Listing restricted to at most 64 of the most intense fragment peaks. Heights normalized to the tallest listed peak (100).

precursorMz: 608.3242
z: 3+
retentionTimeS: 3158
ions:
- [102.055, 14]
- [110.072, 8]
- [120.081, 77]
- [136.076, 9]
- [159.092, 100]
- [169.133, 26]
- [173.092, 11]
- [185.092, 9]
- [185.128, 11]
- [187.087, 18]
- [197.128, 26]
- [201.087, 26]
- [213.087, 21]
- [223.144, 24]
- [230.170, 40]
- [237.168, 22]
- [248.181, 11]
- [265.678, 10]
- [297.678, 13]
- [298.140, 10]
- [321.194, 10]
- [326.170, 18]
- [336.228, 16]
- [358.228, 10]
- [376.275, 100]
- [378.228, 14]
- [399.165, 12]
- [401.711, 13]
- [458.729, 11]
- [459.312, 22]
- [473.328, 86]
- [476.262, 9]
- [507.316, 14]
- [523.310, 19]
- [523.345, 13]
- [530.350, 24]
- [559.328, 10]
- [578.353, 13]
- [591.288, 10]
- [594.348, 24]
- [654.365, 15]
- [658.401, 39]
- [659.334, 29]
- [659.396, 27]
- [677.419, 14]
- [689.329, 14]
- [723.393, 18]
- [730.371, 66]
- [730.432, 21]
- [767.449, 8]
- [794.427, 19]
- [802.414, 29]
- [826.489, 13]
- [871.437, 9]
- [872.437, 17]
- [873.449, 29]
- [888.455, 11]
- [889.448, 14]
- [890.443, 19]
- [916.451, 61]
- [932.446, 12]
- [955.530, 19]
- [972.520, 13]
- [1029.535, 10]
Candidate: [+229.1629]-QWDAWIAEAM[+15.9949]K[+229.1629]
Est. probability: 0.99
Alternative assignments: -
Modified residues: a TMT 6/10/11-plex tag on the N-terminus, oxidation on M10 and a TMT 6/10/11-plex tag on K11 | Elemental formula: C78[13C]8H129N17[15N]2O22S | Share of listed intensity explained: 44% | Cleavages seen: 9 of 10 | Stretches of unproven order: W2-D3
Fragment annotation: imm(E) at 102.055 | imm(W) at 159.092 | cleaved tag at 230.170 | y3-CH4SO 2+ at 265.678 | y3 2+ at 297.678 | b1 at 358.228 | y1 at 376.275 | y2-CH4SO at 459.312 | y2 at 523.310 | y3-CH4SO at 530.350 | y3 at 594.348 | b3 at 659.334 | y4-CH4SO at 659.396 | y4 at 723.393 | b4 at 730.371 | y5-CH4SO at 730.432 | y5 at 794.427 | a5 at 888.455 | b5 at 916.451 | b6 at 1029.535

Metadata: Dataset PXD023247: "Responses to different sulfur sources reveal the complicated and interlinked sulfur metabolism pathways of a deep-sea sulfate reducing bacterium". This one is from Oceanidesulfovibrio marinus. Conditions of this sample: run type: fraction series; strain: CS1; material: cells. Digestion of the proteins employed trypsin. Peptides were fragmented with HCD and the spectra were recorded on Q Exactive Plus.